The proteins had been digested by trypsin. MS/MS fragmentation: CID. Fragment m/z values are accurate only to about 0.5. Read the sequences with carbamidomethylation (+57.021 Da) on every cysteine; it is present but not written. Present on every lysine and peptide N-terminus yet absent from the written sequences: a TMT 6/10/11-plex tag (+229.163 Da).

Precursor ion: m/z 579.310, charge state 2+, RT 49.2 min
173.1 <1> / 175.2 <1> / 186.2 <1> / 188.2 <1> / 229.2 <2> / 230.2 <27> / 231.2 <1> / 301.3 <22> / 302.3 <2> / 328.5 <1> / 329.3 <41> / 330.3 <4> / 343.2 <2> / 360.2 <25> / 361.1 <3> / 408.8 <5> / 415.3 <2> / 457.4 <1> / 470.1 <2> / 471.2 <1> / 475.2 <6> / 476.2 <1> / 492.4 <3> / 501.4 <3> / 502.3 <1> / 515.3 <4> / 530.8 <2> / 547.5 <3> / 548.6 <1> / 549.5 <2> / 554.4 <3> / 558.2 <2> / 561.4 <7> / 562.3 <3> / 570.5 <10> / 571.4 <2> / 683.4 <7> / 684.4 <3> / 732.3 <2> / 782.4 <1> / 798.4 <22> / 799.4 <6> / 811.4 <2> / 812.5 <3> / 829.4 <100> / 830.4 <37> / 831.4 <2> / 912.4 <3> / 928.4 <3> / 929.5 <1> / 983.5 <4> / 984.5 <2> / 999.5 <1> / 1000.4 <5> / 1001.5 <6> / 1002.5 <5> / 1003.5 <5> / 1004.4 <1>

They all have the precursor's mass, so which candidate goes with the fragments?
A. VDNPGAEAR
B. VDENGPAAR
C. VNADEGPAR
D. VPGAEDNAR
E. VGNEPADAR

Answer: D
Matched b and y ions: 7 for A, 7 for B, 7 for C, 13 for D and 7 for E.

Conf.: 0.99
Peak identities: 360.2 = y3+ | 475.2 = y4+ | 732.3 = y7+ | 829.4 = y8+ | 415.3 = y8++ | 329.3 = b1+ | 554.4 = b4+ | 683.4 = b5+ | 798.4 = b6+ | 912.4 = b7+ | 983.5 = b8+ | 343.2 = y3-NH3+ | 301.3 = a1+ | 570.5 = p-H2O++ | 361.1 = y3+ isotope | 476.2 = y4+ isotope | 684.4 = b5+ isotope | 799.4 = b6+ isotope | 830.4 = y8+ isotope | 984.5 = b8+ isotope